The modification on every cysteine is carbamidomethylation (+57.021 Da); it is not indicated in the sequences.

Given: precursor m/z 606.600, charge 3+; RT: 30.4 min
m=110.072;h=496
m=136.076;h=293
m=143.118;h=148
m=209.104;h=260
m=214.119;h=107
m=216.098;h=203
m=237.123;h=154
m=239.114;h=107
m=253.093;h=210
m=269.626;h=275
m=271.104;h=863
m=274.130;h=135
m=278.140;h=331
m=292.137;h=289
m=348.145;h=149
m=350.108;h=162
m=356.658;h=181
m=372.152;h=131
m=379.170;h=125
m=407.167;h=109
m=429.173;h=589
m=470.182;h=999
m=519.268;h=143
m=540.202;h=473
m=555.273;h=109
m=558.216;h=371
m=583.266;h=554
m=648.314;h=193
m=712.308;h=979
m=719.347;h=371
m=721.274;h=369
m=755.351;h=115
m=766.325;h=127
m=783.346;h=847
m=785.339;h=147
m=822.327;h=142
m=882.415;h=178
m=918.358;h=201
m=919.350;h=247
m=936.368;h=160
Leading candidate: HAM(ox)NLEAVNTYEGTHD (confident, 99%)
Chemical formula: C75H112N22O29S
Calculated monoisotopic mass: 1816.7686 Da
Explained intensity: 87%
Bonds covered: 12 of 15
Source protein: Glutaryl-CoA dehydrogenase, mitochondrial (GCDH, Q92947)
Residues: 403-418
Taxon: Homo sapiens
Stretches of unproven order: H1-A2, M3-N4, H15-D16
Ion assignments:
110.072,imm. H
136.076,imm. Y
209.104,b2
214.119,VN internal
216.098,NT internal
239.114,TH internal
253.093,y2-H2O
271.104,y2
292.137,b5 2+
348.145,b6-NH3 2+
356.658,b6 2+
372.152,y3
429.173,y4
470.182,b4
519.268,b5-CH4SO
540.202,y5-H2O
555.273,a5
558.216,y5
583.266,b5
648.314,b6-CH4SO
712.308,b6
719.347,b7-CH4SO
721.274,y6
755.351,a7
766.325,b7-NH3
783.346,b7
822.327,y7
882.415,b8
918.358,y8-H2O
919.350,y8-NH3
936.368,y8

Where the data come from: Origin (species): Homo sapiens. Which fragmentation method? HCD.